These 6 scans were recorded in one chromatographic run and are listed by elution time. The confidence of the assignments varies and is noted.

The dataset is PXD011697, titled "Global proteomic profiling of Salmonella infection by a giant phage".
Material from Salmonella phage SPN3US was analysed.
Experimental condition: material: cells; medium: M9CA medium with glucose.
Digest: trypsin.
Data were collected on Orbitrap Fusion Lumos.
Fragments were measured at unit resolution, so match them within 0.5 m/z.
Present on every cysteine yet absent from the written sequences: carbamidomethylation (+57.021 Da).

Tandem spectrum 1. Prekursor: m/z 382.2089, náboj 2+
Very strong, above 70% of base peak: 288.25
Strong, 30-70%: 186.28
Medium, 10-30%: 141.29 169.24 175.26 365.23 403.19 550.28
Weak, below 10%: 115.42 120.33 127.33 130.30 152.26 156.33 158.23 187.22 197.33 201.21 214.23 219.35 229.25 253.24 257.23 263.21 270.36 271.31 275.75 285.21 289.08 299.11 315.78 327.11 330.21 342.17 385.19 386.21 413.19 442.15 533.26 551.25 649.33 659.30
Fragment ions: none
Candidates: unidentified

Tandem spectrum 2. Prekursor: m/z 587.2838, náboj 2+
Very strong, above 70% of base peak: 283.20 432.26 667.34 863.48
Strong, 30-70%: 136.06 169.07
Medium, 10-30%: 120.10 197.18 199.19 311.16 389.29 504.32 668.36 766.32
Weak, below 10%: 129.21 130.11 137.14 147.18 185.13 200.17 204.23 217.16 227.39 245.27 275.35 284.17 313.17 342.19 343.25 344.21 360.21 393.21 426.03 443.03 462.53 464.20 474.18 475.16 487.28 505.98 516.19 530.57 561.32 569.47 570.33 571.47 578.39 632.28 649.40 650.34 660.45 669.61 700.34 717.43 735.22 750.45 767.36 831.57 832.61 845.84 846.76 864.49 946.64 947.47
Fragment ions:
y1+ +K: 147.18
y2+ +G: 204.23
y3+ +A: 275.35
y4+ +N: 389.29
y5+ +D: 504.32
y6+ +Y: 667.34
y7+ +V: 766.32
y8+ +P: 863.48
y8++: 432.26
b2+ +YF: 311.16
y5-NH3+: 487.28
y6-H2O+: 649.40
y6-NH3+: 650.34
a2+: 283.20
imm F: 120.10
y6+ isotope: 668.36
y8+ isotope: 864.49
Candidates:
#1 YFPVYDNAGK (prob. 0.99)
Bonds covered: 8 of 9

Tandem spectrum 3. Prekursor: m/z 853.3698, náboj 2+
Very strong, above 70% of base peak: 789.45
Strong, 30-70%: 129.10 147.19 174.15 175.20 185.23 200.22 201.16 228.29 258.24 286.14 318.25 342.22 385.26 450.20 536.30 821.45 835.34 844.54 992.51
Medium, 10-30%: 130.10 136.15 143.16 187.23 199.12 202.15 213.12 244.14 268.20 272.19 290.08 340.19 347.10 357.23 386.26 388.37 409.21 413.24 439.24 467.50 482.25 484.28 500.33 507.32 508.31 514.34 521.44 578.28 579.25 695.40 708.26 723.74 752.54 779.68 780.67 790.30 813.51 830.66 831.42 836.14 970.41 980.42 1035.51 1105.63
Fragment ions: none
Candidates: no confident match

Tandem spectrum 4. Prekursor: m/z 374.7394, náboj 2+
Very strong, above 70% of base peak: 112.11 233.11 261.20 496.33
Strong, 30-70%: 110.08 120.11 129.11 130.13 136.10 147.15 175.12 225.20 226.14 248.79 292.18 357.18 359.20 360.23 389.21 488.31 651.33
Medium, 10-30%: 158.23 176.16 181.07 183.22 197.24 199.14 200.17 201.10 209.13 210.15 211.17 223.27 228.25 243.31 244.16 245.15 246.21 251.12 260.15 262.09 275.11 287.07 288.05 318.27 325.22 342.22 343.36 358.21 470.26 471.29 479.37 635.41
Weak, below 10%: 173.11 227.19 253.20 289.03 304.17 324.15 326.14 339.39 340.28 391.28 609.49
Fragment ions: none
Candidates: unidentified

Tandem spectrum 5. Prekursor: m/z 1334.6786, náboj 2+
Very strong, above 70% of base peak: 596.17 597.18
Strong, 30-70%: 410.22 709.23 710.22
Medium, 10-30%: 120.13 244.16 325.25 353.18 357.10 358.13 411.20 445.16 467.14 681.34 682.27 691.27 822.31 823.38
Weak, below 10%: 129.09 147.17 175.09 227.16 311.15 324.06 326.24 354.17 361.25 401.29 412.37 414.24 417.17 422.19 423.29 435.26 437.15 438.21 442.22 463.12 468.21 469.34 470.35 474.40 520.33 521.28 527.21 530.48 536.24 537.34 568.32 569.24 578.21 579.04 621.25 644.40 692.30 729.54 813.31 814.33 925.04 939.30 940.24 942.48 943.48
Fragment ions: none
Candidates: not identified

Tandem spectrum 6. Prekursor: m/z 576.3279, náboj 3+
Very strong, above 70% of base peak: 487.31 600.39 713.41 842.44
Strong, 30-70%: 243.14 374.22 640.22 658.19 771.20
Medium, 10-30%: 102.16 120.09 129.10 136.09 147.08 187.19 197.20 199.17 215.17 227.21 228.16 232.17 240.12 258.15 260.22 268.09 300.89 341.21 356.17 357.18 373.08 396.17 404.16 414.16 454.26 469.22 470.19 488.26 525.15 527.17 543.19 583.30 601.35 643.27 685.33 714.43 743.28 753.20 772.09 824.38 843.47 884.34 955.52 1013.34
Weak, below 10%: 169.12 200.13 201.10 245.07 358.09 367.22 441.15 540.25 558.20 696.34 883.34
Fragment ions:
y1+ +K: 147.08
y2+ +L: 260.22
y3+ +N: 374.22
y4+ +L: 487.31
y5+ +L: 600.39
y6+ +I: 713.41
y7+ +E: 842.44
y8+ +L: 955.52
b2+ +EG: 187.19
b4+ +VQ: 414.16
b5+ +E: 543.19
b6+ +D: 658.19
b7+ +I: 771.20
b8+ +L: 884.34
b9+ +E: 1013.34
y1-H2O+: 129.10
y2-NH3+: 243.14
y3-H2O+: 356.17
b3-H2O+: 268.09
b4-H2O+: 396.17
b5-H2O+: 525.15
b6-H2O+: 640.22
a3+: 258.15
y3-NH3+ or y6++: 357.18
y4-H2O+ or y8-H2O++: 469.22
y5-NH3+ or y10-H2O++: 583.30
y4+ isotope: 488.26
y5+ isotope: 601.35
y6+ isotope: 714.43
b7+ isotope: 772.09
y7+ isotope: 843.47
Candidates:
#1 EGVQEDILEILLNLK via the M+1 peak (prob. 0.90)
Bonds covered: 12 of 14